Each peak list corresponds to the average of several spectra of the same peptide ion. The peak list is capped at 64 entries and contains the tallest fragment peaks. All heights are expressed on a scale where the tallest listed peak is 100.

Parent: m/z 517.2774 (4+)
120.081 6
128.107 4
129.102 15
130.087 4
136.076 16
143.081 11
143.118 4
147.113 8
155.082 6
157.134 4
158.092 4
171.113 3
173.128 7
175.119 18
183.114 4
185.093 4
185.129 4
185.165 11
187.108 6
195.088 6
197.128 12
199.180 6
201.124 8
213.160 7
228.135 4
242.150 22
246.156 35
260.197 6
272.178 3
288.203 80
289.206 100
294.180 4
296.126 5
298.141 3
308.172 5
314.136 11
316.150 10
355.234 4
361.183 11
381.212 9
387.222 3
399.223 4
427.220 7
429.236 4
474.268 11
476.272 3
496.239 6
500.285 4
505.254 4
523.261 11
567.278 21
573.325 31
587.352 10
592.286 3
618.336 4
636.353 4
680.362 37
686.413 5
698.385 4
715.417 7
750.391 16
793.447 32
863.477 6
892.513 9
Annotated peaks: 158.092 [y1-NH3+] | 173.128 [a2+] | 175.119 [y1+] | 183.114 [b2-H2O+] | 201.124 [b2+] | 246.156 [y2+] | 294.180 [y5++] | 298.141 [b3-H2O+] | 316.150 [b3+] | 361.183 [y3+] | 474.268 [y4+] | 587.352 [y5+] | 698.385 [y6-NH3+] | 715.417 [y6+]
Sequence: VTDVLLASHENTAQIIDAR [very likely, 90%]
Modified residues: none
Molecular formula: C88H148N26O31
Monoisotopic mass: 2065.0804 Da
Intensity explained: 18%
Cleavages seen: 8 of 18
Species: Escherichia coli
Residues the ladder does not order: V1-T2, V4-A13

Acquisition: The sample was obtained from Escherichia coli. Fragment ions were generated by HCD.